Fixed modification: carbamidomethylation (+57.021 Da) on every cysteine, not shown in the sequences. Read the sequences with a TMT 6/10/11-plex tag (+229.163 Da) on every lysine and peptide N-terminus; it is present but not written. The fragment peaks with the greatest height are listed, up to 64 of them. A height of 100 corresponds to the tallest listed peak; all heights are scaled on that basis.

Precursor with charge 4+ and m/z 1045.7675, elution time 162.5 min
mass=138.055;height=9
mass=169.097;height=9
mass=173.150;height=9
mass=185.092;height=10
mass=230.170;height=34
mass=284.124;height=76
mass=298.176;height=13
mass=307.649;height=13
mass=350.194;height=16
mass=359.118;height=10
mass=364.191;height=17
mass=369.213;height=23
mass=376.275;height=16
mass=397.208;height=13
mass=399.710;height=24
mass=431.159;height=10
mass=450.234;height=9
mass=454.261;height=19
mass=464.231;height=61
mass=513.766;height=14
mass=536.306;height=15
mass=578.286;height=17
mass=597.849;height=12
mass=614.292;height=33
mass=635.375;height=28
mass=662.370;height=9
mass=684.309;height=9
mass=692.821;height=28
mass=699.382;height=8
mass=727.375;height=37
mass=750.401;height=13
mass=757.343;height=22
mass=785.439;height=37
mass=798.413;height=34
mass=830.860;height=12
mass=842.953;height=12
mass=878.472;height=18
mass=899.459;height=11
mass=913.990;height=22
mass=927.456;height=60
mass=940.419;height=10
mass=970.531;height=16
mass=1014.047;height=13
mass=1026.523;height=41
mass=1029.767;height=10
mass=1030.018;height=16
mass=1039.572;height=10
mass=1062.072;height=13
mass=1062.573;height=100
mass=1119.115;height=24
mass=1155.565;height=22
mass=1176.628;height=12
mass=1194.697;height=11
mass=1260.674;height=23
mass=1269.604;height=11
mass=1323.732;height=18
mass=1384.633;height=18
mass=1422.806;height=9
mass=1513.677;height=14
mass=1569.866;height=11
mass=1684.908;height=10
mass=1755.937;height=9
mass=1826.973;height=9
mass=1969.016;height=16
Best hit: SHCIAEVENDEM[Oxidation]PADLPSLAADFVESKDVCK [99%]
Calculated monoisotopic mass: 4179.0419 Da
Mass error: -0.2 ppm
Matched intensity: 93%
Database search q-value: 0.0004
Protein: Albumin (ALB, P02768)
Precursor neutral mass: 4179.041 Da
Order not fixed by the main ion series: S1-H2, P13-A14, S26-K27
Assigned peaks:
mass=138.055;height=9 "n/a"
mass=169.097;height=9 "PA internal"
mass=173.150;height=9 "n/a"
mass=185.092;height=10 "PS internal"
mass=230.170;height=34 "intact tag"
mass=284.124;height=76 "PAD internal"
mass=298.176;height=13 "LPS internal"
mass=307.649;height=13 "b3(2+)"
mass=350.194;height=16 "n/a"
mass=359.118;height=10 "END internal"
mass=364.191;height=17 "b4(2+)"
mass=369.213;height=23 "PSLA internal"
mass=376.275;height=16 "y1"
mass=397.208;height=13 "PADL internal"
mass=399.710;height=24 "b5(2+)"
mass=431.159;height=10 "M[Oxidation]PAD internal"
mass=450.234;height=9 "n/a"
mass=454.261;height=19 "b2"
mass=464.231;height=61 "b6(2+)"
mass=513.766;height=14 "b7(2+)"
mass=536.306;height=15 "y2"
mass=578.286;height=17 "b8(2+)"
mass=597.849;height=12 "y6(2+)"
mass=614.292;height=33 "b3"
mass=635.375;height=28 "y3"
mass=662.370;height=9 "y7(2+)"
mass=684.309;height=9 "b10-NH3(2+)"
mass=692.821;height=28 "b10(2+)"
mass=699.382;height=8 "a4"
mass=727.375;height=37 "b4"
mass=750.401;height=13 "y4"
mass=757.343;height=22 "b11(2+)"
mass=785.439;height=37 "y9(2+)"
mass=798.413;height=34 "b5"
mass=830.860;height=12 "b12(2+)"
mass=842.953;height=12 "y10(2+)"
mass=878.472;height=18 "y11(2+)"
mass=899.459;height=11 "a6"
mass=913.990;height=22 "y12(2+)"
mass=927.456;height=60 "b6"
mass=940.419;height=10 "n/a"
mass=970.531;height=16 "y13(2+)"
mass=1014.047;height=13 "y14(2+)"
mass=1026.523;height=41 "b7"
mass=1029.767;height=10 "precursor-CH4SO(4+)"
mass=1030.018;height=16 "precursor-CH4SO(4+) iso1"
mass=1039.572;height=10 "n/a"
mass=1062.072;height=13 "n/a"
mass=1062.573;height=100 "y15(2+)"
mass=1119.115;height=24 "y16(2+)"
mass=1155.565;height=22 "b8"
mass=1176.628;height=12 "y17(2+)"
mass=1194.697;height=11 "y6"
mass=1260.674;height=23 "y19(2+)"
mass=1269.604;height=11 "b9"
mass=1323.732;height=18 "y7"
mass=1384.633;height=18 "b10"
mass=1422.806;height=9 "y8"
mass=1513.677;height=14 "b11"
mass=1569.866;height=11 "y9"
mass=1684.908;height=10 "y10"
mass=1755.937;height=9 "y11"
mass=1826.973;height=9 "y12"
mass=1969.016;height=16 "n/a"

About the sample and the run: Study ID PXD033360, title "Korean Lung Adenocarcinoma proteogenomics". The material is from Homo sapiens. Recorded for this sample: material: lung tissue; clinical group: never-smoker lung adenocarcinoma without EGFR or ALK alteration; extract: tryptic peptides, high-pH reversed-phase fraction, global proteome; fraction: 2. Proteolysis: trypsin. The fragmentation method was HCD, and the measurements were made on Q Exactive.